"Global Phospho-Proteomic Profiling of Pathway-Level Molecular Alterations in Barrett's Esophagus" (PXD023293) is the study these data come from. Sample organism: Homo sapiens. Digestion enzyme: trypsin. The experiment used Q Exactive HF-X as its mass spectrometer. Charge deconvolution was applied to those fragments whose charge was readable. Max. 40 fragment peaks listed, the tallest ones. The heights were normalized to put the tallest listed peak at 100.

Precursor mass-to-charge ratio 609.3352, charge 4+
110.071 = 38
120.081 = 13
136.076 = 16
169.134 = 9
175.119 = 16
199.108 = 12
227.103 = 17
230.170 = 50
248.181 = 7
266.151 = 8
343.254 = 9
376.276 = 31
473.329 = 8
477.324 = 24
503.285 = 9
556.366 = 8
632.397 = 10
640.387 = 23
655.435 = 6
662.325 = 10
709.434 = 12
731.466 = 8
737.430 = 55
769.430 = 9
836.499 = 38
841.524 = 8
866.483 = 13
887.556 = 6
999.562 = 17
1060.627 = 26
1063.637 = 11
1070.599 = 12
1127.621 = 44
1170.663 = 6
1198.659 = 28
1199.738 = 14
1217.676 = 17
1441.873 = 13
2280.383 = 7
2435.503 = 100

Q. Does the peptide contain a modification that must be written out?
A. Yes, list a TMT 6/10/11-plex tag on the N-terminus and a TMT 6/10/11-plex tag on K18.

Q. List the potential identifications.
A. (tmt)-LWAHVYAGAPVSSPEYTK(tmt)
Estimated confidence: 99%
Alternative assignments: none

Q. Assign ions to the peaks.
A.
110.071 H immonium
136.076 Y immonium
199.108 internal PE-CO
227.103 internal PE
230.170 whole tag
343.254 b1
376.276 y1
477.324 y2
640.387 y3
709.434 a4
737.430 b4
769.430 y4
836.499 b5
866.483 y5
999.562 b6
1070.599 b7
1127.621 b8
1170.663 a9
1198.659 b9

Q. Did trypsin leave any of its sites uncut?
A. The peptide contains none.

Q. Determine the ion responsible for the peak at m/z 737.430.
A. m/z 737.430 is due to b4, that is, the first 4 residues (LWAH), charge 1+.

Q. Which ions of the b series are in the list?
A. b1, b4, b5, b6, b7, b8 and b9.

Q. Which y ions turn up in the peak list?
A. y1, y2, y3, y4 and y5.